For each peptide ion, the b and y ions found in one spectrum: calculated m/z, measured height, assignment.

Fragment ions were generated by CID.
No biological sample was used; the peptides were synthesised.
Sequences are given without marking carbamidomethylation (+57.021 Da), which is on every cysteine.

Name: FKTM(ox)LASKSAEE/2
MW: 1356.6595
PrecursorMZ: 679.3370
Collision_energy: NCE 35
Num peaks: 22
276.171 15 b2
277.103 6 y2
348.140 1 y3
377.218 4 b3
435.172 3 y4
505.771 3 b9++
524.254 6 b4
541.289 8 b10++
563.267 9 y5
605.803 100 y11++
637.338 12 b5
650.299 21 y6
708.375 15 b6
721.336 21 y7
795.407 9 b7
834.420 12 y8
923.502 13 b8
981.456 9 y9
1010.534 4 b9
1081.571 18 b10
1082.503 47 y10
1210.598 4 y11

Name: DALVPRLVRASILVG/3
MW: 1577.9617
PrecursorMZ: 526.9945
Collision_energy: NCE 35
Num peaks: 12
175.108 2 y2
187.071 1 b2
300.155 1 b3
399.224 2 b4
496.277 7 b5
510.819 3 b9++
590.880 6 y11++
640.414 7 y12++
646.396 5 b12++
696.956 13 y13++
702.938 100 b13++
752.472 9 b14++

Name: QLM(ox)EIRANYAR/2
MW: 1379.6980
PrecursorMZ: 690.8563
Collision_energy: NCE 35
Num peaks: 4
432.246 100 y7++
594.299 60 y5
863.485 40 y7
1206.594 40 b10

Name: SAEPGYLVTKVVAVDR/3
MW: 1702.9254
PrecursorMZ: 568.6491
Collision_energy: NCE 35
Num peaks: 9
288.119 4 b3
389.214 1 y3
460.251 4 y4
550.345 2 y10++
559.320 3 y5
622.848 2 b12++
658.388 2 y6
708.914 100 y13++
773.435 9 y14++

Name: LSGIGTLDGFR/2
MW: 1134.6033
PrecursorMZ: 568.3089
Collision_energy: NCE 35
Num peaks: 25
175.119 5 y1
201.123 5 b2
258.145 9 b3
304.164 3 y5++
322.187 3 y2
354.687 1 y6++
371.229 14 b4
379.209 13 y3
383.198 3 y7++
428.250 6 b5
439.740 6 y8++
468.251 21 y9++
494.236 30 y4
511.767 21 y10++
529.298 6 b6
607.320 16 y5
642.382 4 b7
708.367 21 y6
757.409 7 b8
765.389 100 y7
814.430 3 b9
878.473 5 y8
935.495 22 y9
961.499 4 b10
1022.527 6 y10

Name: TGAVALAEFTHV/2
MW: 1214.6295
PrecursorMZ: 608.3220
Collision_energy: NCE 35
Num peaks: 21
230.114 21 b3
255.145 13 y2
329.182 22 b4
356.193 10 y3
400.219 25 b5
493.769 6 y9++
503.261 35 y4
513.303 35 b6
529.287 3 y10++
549.783 28 b11++
584.340 16 b7
632.304 52 y5
703.341 100 y6
713.383 20 b8
816.425 76 y7
860.451 10 b9
887.462 95 y8
961.499 18 b10
986.531 20 y9
1057.568 4 y10
1098.558 2 b11

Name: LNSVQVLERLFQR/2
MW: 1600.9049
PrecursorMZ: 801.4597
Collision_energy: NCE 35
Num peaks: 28
228.134 3 b2
303.178 8 y2
315.166 19 b3
414.235 11 b4
450.246 28 y3
481.283 3 y7++
520.298 8 b9++
530.817 11 y8++
542.293 11 b5
563.330 81 y4
576.840 3 b10++
594.846 19 y9++
641.362 17 b6
644.380 31 y10++
687.896 58 y11++
714.404 8 b12++
719.431 100 y5
744.918 22 y12++
754.446 8 b7
848.474 11 y6
883.488 8 b8
961.558 11 y7
1039.589 39 b9
1060.626 8 y8
1152.674 33 b10
1188.685 6 y9
1299.742 47 b11
1427.801 92 b12

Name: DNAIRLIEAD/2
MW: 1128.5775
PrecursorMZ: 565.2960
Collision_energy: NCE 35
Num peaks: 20
205.082 16 y2
230.077 9 b2
301.114 11 b3
334.124 29 y3
398.737 7 b7++
414.198 9 b4
415.243 4 y7++
447.209 13 y4
450.761 7 y8++
463.259 29 b8++
498.777 82 b9++
507.783 18 y9++
560.293 4 y5
683.383 22 b6
716.394 29 y6
796.468 100 b7
829.478 16 y7
900.515 11 y8
925.510 62 b8
996.547 7 b9

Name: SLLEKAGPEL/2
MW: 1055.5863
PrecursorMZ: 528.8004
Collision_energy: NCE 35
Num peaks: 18
201.123 33 b2
314.207 17 b3
358.197 10 y3
398.732 3 b8++
415.219 11 y4
428.742 70 y8++
443.250 16 b4
463.253 40 b9++
485.284 5 y9++
486.256 10 y5
571.345 5 b5
614.351 22 y6
642.382 8 b6
699.404 11 b7
743.393 52 y7
796.456 2 b8
856.477 100 y8
925.499 7 b9